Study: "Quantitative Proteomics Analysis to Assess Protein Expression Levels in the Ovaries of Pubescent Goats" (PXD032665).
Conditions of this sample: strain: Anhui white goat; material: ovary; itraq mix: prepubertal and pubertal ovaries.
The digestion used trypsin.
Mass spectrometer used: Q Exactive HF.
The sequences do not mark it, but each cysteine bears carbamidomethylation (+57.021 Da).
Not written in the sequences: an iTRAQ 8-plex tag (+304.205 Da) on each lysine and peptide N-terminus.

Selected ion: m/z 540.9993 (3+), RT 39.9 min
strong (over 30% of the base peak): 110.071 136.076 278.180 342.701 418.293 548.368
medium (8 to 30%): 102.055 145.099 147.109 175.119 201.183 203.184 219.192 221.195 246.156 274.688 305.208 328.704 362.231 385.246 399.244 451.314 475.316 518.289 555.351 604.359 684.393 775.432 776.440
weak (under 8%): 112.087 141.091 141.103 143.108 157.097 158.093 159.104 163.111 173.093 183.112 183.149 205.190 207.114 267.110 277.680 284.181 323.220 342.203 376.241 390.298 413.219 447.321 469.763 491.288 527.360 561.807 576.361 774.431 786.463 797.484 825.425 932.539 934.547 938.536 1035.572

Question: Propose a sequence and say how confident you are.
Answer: IHELYLPK
ID confidence: high, 99%

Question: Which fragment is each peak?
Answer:
102.055 → Imm-E
110.071 → Imm-H
136.076 → Imm-Y
274.688 → y2²⁺
278.180 → b2²⁺
305.208 → intact tag
342.701 → b3²⁺
390.298 → a1
399.244 → b4²⁺
418.293 → b1
451.314 → y1
527.360 → a2
548.368 → y2
555.351 → b2
684.393 → b3
797.484 → b4